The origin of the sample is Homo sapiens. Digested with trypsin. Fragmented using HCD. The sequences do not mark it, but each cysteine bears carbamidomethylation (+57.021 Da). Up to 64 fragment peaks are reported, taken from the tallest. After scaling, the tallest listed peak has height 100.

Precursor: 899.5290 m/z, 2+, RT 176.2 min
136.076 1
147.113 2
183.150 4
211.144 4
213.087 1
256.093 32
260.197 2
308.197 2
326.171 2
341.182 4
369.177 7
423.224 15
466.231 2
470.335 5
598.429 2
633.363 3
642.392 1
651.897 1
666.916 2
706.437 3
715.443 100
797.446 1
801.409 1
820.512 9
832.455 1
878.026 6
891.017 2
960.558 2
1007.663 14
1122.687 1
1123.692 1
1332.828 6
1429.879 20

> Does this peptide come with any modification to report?
Yes, namely carbamylation on the N-terminus.

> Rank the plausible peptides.
[+43.0058]-DPLPPLDPQAIKPILK
Posterior probability: 99%

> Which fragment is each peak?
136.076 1 ?
147.113 2 y1
183.150 4 PL-CO internal
211.144 4 PL internal
213.087 1 DP internal
256.093 32 b2
260.197 2 y2
308.197 2 PLP internal
326.171 2 PLD internal
341.182 4 a3
369.177 7 b3
423.224 15 PPLD internal
466.231 2 b4
470.335 5 y4
598.429 2 y5
633.363 3 PLPPLD internal
642.392 1 ?
651.897 1 ?
666.916 2 y12++
706.437 3 y13-H2O++
715.443 100 y13++
797.446 1 ?
801.409 1 ?
820.512 9 y15++
832.455 1 ?
878.026 6 ?
891.017 2 precursor-NH3++
960.558 2 ?
1007.663 14 y9
1122.687 1 y10
1123.692 1 y10 13C
1332.828 6 y12
1429.879 20 y13

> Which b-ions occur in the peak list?
b2, b3 and b4.

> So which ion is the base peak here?
m/z 715.443: y13++, the last 13 residues (PPLDPQAIKPILK), charge 2+.